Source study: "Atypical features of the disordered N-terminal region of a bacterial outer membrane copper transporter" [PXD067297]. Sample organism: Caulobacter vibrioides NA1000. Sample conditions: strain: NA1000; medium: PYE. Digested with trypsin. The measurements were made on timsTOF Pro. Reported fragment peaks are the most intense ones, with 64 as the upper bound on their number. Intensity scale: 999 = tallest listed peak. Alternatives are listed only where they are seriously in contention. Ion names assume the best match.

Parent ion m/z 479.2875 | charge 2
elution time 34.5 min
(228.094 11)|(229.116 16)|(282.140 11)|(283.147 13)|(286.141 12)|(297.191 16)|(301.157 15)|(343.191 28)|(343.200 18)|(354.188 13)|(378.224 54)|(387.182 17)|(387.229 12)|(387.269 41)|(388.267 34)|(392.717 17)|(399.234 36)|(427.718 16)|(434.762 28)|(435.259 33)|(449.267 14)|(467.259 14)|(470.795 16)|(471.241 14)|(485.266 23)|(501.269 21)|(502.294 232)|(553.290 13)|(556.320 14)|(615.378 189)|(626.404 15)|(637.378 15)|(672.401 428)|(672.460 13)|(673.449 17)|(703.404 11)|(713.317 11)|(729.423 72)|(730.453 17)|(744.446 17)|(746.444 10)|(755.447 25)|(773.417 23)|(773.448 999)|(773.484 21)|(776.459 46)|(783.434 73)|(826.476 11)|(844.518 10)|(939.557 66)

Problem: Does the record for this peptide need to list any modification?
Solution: Negative.

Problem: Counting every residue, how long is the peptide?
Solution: Residue count: 9.

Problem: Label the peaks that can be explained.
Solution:
387.269: y3
502.294: y4
615.378: y5
672.401: y6
773.448: y7
387.229: y7^2
343.200: b4
485.266: y4-17
755.447: y7-18
378.224: y7-18^2
434.762: y8-18^2
435.259: y8-17^2
553.290: b6-18
229.116: ID internal

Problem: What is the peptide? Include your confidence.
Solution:
  AITGIDLVR: 0.99

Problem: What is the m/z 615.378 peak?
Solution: The signal at m/z 615.378 is annotated y5: the last 5 residues (IDLVR), charge 1+.

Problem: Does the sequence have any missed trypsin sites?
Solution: No missed cleavages.

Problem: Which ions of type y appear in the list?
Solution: y3, y4, y5, y6 and y7.